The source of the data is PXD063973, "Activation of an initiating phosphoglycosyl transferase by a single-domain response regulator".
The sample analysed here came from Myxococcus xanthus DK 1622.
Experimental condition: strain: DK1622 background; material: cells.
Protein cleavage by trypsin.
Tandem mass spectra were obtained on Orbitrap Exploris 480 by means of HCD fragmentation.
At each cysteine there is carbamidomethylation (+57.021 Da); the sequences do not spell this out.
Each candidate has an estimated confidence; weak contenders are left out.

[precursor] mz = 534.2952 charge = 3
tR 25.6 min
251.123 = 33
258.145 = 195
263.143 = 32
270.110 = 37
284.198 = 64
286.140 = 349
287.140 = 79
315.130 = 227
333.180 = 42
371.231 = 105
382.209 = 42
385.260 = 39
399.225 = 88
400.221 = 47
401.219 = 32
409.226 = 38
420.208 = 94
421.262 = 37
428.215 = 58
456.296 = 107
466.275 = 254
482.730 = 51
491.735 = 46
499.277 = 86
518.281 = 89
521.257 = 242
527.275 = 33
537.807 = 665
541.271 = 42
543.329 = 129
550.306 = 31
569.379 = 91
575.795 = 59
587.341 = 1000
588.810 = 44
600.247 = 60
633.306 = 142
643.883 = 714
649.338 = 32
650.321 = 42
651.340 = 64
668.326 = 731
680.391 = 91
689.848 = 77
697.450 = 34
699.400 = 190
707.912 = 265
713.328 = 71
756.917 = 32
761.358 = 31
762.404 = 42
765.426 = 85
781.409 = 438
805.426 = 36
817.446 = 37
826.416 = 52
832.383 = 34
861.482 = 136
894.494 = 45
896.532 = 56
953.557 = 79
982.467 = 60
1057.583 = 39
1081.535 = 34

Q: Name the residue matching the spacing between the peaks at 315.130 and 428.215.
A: Spacing 113.085 -> leucine or isoleucine (L/I), residue mass 113.084.

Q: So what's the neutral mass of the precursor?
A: Evaluating 3 × (m/z − 1.00728) gives 1599.864 Da.

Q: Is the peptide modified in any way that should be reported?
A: None to report.

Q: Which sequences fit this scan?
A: ADQLVGRPLTEFVR
Posterior probability: 90%

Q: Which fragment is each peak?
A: 587.341 [y10++], 643.883 [y11++], 537.807 [y9++], 707.912 [y12++], 315.130 [b3], 699.400 [y12-NH3++], 861.482 [y7], 765.426 [y13++], 651.340 [y5], 428.215 [b4], 400.221 [a4], 1057.583 [y9-NH3], 756.917 [y13-NH3++]

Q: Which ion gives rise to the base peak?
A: The peak at m/z 587.341 comes from y10++, that is, the last 10 residues (VGRPLTEFVR), charge 2+.

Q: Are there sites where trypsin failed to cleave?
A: Zero missed sites.

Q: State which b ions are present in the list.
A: b3 and b4.